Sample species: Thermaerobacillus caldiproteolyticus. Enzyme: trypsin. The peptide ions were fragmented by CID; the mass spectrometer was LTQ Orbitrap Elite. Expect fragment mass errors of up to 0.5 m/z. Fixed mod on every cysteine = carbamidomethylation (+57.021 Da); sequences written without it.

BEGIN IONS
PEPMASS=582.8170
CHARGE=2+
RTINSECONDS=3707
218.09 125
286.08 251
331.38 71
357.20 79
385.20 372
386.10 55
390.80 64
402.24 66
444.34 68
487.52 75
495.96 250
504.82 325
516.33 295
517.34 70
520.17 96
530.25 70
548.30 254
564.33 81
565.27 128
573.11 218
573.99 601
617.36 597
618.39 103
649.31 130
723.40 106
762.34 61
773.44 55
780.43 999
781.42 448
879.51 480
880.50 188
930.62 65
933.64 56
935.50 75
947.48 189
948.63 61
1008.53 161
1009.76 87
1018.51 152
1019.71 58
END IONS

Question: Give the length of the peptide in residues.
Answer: Length: 11 residues.

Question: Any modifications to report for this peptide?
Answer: No modifications to list.

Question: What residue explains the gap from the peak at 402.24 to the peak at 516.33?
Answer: The two peaks differ by 114.09; this matches asparagine (N), residue mass 114.04.

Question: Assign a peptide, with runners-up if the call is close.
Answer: {"GVEVYTNALAK": "confident"}

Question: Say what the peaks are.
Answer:
218.09  y2
286.08  b3
331.38  y3
357.20  a4
385.20  b4
386.10  b4 iso1
390.80  y7^2
402.24  y4
495.96  y9-H2O^2
504.82  y9^2
516.33  y5
517.34  y5 iso1
530.25  b5-H2O
548.30  b5
573.99  parent-H2O^2
617.36  y6
618.39  y6 iso1
649.31  b6
762.34  y7-H2O
780.43  y7
781.42  y7 iso1
879.51  y8
880.50  y8 iso1
947.48  b9
948.63  b9 iso1
1008.53  y9
1018.51  b10
1019.71  b10 iso1

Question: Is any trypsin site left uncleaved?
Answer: Zero.

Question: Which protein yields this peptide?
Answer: Dihydrolipoyl dehydrogenase (HNR31_000918, A0A7W0BXL3), residues 231 to 241.

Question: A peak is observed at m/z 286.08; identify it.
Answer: You are looking at b3 at m/z 286.08, which corresponds to the first 3 residues (GVE), charge 1+.

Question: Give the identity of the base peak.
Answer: The ion y7 gives the peak at m/z 780.43; it corresponds to the last 7 residues (YTNALAK), charge 1+.